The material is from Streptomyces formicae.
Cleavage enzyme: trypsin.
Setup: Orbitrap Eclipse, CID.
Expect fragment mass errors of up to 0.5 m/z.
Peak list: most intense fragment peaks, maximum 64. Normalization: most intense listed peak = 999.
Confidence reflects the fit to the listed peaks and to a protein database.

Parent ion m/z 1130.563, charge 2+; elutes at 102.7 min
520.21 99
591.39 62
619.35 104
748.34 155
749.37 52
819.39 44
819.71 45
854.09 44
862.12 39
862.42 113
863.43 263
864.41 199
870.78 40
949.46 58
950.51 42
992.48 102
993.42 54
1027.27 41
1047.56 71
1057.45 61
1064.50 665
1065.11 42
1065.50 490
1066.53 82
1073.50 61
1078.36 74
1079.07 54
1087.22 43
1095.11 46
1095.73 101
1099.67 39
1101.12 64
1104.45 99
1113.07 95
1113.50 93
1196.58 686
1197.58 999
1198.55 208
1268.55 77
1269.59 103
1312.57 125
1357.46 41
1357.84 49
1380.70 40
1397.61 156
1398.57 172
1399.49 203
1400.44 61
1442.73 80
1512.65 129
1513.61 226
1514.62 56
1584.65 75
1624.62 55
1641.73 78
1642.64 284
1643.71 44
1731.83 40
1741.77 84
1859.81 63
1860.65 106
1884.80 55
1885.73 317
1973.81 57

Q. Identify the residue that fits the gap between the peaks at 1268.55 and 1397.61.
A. Here the gap is 129.06, a match for glutamate (E) with its residue mass of 129.04.

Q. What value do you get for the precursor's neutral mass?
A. 2259.111 Da. Working: subtract the proton mass 1.00728 from the m/z, then multiply by 2.

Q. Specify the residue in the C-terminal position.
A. Residue: arginine (R).

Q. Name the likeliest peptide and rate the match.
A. [+304.2071]-AGSVENSDGFEWFELLR
Probability correct: 0.99
Lower-ranked matches: none found

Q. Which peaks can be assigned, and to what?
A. 1196.58 = y9; 1064.50 = b8; 863.43 = y6; 1398.57 = y11; 1397.61 = b11; 748.34 = b5; 1512.65 = y12; 862.42 = b6; 619.35 = b4; 992.48 = y7; 1104.45 = b9-NH3; 520.21 = b3; 1641.73 = y13; 1268.55 = b10; 1047.56 = b8-NH3; 1859.81 = b14; 591.39 = a4; 949.46 = b7; 1624.62 = y13-NH3; 1884.80 = y16; 993.42 = y7 iso1; 749.37 = b5 iso1; 950.51 = b7 iso1; 870.78 = y14++

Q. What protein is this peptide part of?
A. Antibiotic biosynthesis monooxygenase (KY5_2409, A0A291Q7H1), residues 27 to 43.

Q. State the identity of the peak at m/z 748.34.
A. The peak at m/z 748.34 is b5: the first 5 residues (AGSVE), charge 1+.

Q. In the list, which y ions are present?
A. y6, y7, y9, y11, y12, y13, y14 and y16.

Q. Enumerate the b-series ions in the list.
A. b3, b4, b5, b6, b7, b8, b10, b11 and b14.